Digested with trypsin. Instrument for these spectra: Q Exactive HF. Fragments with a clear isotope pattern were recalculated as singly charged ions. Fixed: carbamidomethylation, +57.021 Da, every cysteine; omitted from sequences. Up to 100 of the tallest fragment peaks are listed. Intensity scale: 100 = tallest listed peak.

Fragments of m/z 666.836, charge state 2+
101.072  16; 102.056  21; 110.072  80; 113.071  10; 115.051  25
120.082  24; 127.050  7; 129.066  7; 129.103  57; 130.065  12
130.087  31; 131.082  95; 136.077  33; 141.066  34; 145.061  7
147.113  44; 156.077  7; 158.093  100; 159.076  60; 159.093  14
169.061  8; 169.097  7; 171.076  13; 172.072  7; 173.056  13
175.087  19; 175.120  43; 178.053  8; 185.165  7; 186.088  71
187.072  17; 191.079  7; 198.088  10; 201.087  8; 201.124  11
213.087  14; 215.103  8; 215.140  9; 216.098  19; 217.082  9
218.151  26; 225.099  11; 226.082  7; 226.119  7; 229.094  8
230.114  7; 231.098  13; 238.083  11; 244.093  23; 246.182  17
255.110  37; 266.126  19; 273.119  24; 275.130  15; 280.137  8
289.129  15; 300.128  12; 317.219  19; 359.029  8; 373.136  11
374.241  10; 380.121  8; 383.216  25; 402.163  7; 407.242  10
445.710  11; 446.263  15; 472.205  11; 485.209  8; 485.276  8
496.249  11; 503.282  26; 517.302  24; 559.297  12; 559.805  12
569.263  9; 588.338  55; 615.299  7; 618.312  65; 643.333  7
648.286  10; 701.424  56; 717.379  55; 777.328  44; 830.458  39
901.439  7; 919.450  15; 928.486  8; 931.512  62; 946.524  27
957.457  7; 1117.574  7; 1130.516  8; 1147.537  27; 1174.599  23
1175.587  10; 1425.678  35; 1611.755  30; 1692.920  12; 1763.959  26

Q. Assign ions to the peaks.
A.
y1: 147.113
y2: 218.151
y3: 317.219
y4: 446.263
y5: 517.302
y6: 588.338
y7: 701.424
y8: 830.458
y9: 931.512
y11: 1117.574
y11^2+: 559.297
y12: 1174.599
b2: 159.076
b3: 216.098
b4: 273.119
b5: 402.163
y1-H2O: 129.103
y1-NH3: 130.087
y2-NH3: 201.124
b2-H2O: 141.066
b3-H2O: 198.088
b4-H2O: 255.110
a2: 131.082
int AGG: 186.088
int GGE-H2O: 226.082
int GGE: 244.093
imm E: 102.056

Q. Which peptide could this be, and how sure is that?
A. SAGGETELAAEVAK
How sure: very strong

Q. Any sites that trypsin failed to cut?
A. Missed cleavages: none.

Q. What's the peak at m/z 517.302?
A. You are looking at y5 at m/z 517.302, which corresponds to the last 5 residues (AEVAK), charge 1+.